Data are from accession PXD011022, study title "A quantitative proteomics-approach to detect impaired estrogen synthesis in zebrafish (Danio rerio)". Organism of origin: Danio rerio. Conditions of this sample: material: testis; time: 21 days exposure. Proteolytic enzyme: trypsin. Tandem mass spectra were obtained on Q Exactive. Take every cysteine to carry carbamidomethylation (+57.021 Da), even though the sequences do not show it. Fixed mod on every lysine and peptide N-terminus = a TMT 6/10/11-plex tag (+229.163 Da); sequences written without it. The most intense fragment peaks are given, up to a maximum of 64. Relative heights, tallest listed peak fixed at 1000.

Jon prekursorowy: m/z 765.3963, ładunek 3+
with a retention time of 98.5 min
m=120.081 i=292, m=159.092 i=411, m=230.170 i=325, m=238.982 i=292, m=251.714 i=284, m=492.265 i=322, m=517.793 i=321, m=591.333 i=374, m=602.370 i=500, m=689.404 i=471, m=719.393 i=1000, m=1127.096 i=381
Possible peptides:
1. FDVQFPDNNWLSPEK (0.90)
Modifications: only the fixed ones; Calculated monoisotopic mass: 2293.1785 Da; Explained intensity: 74%; Cleavages seen: 5 of 14; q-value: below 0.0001; Source protein: DnaJ homolog subfamily A member 2 (dnaja2a, Q7ZUP5); Taxon: Danio rerio; Measured neutral mass: 2293.167 Da
Explained peaks: {"y3": 602.370, "y4": 689.404, "b2": 492.265, "b3": 591.333, "b4": 719.393, "Imm-F": 120.081, "Imm-W": 159.092, "intact tag": 230.170}